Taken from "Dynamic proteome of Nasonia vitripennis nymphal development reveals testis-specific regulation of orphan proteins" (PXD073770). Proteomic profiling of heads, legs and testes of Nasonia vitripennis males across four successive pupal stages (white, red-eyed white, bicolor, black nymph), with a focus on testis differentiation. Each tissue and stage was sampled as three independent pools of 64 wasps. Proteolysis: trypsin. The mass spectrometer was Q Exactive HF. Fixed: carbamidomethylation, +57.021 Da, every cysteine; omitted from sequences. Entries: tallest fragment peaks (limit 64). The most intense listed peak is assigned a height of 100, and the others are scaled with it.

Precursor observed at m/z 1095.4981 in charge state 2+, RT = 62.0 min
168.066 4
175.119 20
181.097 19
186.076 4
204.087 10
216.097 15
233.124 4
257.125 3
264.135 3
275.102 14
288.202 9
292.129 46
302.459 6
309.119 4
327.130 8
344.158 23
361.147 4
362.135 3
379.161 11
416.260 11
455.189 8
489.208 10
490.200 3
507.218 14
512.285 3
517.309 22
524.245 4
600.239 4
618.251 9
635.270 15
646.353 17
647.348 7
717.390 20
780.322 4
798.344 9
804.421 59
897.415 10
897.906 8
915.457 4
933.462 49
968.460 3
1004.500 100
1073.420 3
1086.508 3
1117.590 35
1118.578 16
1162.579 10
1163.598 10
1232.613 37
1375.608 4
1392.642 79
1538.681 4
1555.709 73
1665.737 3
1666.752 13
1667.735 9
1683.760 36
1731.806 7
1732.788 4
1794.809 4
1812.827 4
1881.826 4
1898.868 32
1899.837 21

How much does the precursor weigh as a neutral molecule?
Multiplying (m/z − 1.00728) by 2 gives a neutral mass of 2188.982 Da.

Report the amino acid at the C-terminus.
Residue: arginine (R).

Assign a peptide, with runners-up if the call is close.
  YQSQQYCDIAESAETQLR 0.90

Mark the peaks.
ion	m/z
y9	1004.500
y12	1392.642
y13	1555.709
y7	804.421
y8	933.462
b2	292.129
y11	1232.613
y14	1683.760
y10	1117.590
y16	1898.868
QSQ internal	344.158
y4	517.309
y1	175.119
y6	717.390
y5	646.353
QS internal	216.097
b5	635.270
b4	507.218
b2-NH3	275.102
y14-NH3	1666.752
y3	416.260
b3	379.161
y15-H2O^2+	897.415
b4-H2O	489.208
y2	288.202
b5-NH3	618.251
b6	798.344
y15-NH3^2+	897.906
b3-H2O	361.147
y15-NH3	1794.809
y8-H2O	915.457
y12-NH3	1375.608
y13-NH3	1538.681
y16-NH3	1881.826
b6-H2O	780.322
y14-H2O	1665.737
a2	264.135
b3-NH3	362.135
QQ internal	257.125